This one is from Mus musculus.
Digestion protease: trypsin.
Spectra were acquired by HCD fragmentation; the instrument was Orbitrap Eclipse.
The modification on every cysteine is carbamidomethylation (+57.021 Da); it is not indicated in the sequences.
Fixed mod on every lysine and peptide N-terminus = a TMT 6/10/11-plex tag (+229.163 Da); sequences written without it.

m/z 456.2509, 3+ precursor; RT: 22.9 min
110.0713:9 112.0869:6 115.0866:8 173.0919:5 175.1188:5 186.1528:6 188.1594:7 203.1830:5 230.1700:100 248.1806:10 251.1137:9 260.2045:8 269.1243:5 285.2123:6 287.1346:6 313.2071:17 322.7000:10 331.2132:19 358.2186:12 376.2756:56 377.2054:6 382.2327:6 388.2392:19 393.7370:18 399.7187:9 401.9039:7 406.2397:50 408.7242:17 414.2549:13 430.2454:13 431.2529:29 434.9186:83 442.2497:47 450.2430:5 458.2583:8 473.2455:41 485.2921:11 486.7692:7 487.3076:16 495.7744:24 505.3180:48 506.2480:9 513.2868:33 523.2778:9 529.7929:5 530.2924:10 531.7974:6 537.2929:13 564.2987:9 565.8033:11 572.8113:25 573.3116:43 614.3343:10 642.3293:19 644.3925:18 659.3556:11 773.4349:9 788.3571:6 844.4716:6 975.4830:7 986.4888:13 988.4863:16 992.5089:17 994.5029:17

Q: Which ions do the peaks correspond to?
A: 376.2756 is y1 +K, 505.3180 is y2 +E, 331.2132 is y3(2+) +R, 431.2529 is y5(2+) +AE, 495.7744 is y6(2+) +E, 377.2054 is b1 +M(+15.99), 506.2480 is b2 +E, 487.3076 is y2-H2O, 644.3925 is y3-NH3, 322.7000 is y3-NH3(2+), 773.4349 is y4-NH3, 844.4716 is y5-NH3, 486.7692 is y6-H2O(2+), 442.2497 is b2-CH4SO, 513.2868 is b3-CH4SO, 642.3293 is b4-CH4SO, 434.9186 is precursor-CH4SO(3+), 450.2430 is precursor-H2O(3+), 112.0869 is immonium R-NH3, 230.1700 is intact tag

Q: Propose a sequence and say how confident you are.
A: M(+15.99)EAEREK
Estimated confidence: almost certain

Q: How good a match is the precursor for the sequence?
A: Expected m/z 456.2515; deviation -1.4 ppm.

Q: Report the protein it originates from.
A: Complexin-2 (Cplx2, P84086), residues 55 to 61.

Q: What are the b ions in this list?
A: b1 and b2.

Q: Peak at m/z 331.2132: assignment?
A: The signal at m/z 331.2132 corresponds to y3(2+), namely the last 3 residues (REK), charge 2+.